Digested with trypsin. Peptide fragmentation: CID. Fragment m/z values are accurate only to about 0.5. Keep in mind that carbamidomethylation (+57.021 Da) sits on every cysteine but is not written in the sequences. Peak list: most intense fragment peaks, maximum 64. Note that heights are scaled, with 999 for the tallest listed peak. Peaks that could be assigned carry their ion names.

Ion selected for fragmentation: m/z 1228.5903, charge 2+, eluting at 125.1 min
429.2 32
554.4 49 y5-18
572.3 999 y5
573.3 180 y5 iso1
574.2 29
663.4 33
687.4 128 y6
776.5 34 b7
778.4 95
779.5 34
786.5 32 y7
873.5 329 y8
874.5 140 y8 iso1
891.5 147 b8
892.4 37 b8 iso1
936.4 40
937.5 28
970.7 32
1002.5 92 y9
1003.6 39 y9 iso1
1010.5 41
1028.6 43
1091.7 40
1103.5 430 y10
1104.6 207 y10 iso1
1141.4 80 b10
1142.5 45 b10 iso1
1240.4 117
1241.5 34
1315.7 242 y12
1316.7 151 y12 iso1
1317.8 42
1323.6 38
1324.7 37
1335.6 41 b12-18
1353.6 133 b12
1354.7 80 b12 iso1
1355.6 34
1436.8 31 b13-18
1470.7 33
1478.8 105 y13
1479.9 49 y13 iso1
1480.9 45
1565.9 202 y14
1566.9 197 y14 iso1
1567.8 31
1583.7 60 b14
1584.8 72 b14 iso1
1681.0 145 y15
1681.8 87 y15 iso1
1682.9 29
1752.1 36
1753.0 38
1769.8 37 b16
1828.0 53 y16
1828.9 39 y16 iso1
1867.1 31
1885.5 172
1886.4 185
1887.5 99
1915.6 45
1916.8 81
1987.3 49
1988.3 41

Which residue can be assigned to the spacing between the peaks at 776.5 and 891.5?
A difference of 115.0 is observed; it matches aspartate (D), residue mass 115.0.

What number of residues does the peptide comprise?
Residues: 22.

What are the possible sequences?
- IPMEASFDSYVITESVDPAQTR: 0.99

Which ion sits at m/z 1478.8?
The ion observed at m/z 1478.8 is y13. It represents the last 13 residues (YVITESVDPAQTR), charge 1+.